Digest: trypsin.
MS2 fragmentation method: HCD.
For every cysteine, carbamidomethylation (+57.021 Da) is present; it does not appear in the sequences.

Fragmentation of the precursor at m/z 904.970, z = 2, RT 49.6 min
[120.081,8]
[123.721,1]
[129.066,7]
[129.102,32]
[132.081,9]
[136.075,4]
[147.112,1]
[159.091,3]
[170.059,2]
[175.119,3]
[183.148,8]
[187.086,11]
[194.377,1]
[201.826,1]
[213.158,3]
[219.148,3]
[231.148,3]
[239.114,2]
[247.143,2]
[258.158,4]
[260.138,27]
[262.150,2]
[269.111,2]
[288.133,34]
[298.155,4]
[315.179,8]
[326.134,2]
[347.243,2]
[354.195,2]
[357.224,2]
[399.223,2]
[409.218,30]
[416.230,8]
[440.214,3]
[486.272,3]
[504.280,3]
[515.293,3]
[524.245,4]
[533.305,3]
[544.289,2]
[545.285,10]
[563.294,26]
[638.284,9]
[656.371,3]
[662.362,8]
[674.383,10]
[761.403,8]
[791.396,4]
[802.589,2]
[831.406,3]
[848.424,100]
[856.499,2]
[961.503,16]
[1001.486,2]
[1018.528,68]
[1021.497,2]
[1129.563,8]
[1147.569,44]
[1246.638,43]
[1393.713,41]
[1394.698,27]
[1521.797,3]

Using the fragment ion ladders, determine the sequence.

The precursor has m/z 904.970 and charge 2+, which gives a neutral mass of 1807.925 Da.

Beginning at water plus a proton (19.018), read the y ions from the C-terminus:
y1 175.119: +156.101 = R
y2 262.150: +87.031 = S
y3 409.218: +147.068 = F
y4 524.245: +115.027 = D
y5 638.284: +114.039 = N
y ion 1018.528: +380.244 = an unresolved gap
y ion 1147.569: +129.041 = E
y ion 1246.638: +99.069 = V
y ion 1393.713: +147.075 = F
y ion 1521.797: +128.084 = K
Between the last y ion and the whole peptide (MH+): 287.14 = maybe M + R, or T + W; order not shown

b-ion ladder, read starting at the N-terminus, from a single proton (1.007):
b2 288.133: +287.126 = maybe M + R, or T + W; order not shown
b3 416.230: +128.097 = K
b4 563.294: +147.064 = F
b5 662.362: +99.068 = V
b6 791.396: +129.034 = E
b7 848.424: +57.028 = G
b8 961.503: +113.079 = L/I

Between the cleavages of b 961.503 and y 638.284, by the precursor mass: 210.15 = maybe L/I + P; order not shown

These singly charged ions give only part of the sequence: <gap 287.126>KFVEGL<gap 210.15>NDFSR. Read L as L or I.

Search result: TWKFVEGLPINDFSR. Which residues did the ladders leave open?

287.126 Da is TW, whose residues add up to 287.127.
210.15 Da is PI, whose residues add up to 210.137.
Whole peptide: calculated 1807.926 Da, measured 1807.925.

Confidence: near certain, 99%
What each peak is: {"y1": 175.119, "y2": 262.150, "y3": 409.218, "y4": 524.245, "y5": 638.284, "y9": 1018.528, "y10": 1147.569, "y11": 1246.638, "y12": 1393.713, "y13": 1521.797, "y13^2+": 761.403, "b2": 288.133, "b3": 416.230, "b4": 563.294, "b5": 662.362, "b6": 791.396, "b7": 848.424, "b8": 961.503, "y10-H2O": 1129.563, "b4-H2O": 545.285, "b7-NH3": 831.406, "a2": 260.138, "FV-CO internal": 219.148, "FV internal": 247.143, "WK internal": 315.179, "VEGL internal": 399.223, "PIND internal": 440.214, "KFVE internal": 504.280, "immonium F": 120.081, "immonium W": 159.091}